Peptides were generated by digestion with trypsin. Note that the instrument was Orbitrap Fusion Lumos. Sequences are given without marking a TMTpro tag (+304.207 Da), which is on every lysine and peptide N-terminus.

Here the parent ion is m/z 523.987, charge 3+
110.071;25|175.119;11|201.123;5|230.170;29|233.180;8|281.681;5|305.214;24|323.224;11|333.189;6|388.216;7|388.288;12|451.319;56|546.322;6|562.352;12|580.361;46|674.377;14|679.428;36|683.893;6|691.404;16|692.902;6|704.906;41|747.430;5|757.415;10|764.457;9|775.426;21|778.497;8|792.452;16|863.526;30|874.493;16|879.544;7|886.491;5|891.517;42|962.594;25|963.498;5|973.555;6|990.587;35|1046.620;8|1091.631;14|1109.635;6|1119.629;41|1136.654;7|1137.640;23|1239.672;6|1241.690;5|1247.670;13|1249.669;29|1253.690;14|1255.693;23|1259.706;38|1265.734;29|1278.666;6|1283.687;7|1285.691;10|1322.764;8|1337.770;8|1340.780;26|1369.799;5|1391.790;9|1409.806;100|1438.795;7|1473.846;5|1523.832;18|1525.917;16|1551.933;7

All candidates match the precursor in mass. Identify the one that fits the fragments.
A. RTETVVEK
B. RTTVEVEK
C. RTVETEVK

The answer is A. Number of matched b and y ions: 12 for A, 8 for B and 6 for C.

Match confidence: confident
Peak annotations:
451.319  y1
580.361  y2
891.517  b5
1119.629  b7
679.428  y3
990.587  b6
863.526  a5
962.594  a6
305.214  intact tag
775.426  b4-NH3
874.493  b5-NH3
792.452  b4
691.404  b3
674.377  b3-NH3
1091.631  y7-H2O
562.352  y2-H2O
764.457  a4
778.497  y4
879.544  y5
388.216  b4-NH3 2+
973.555  b6-NH3
1109.635  y7
281.681  b2 2+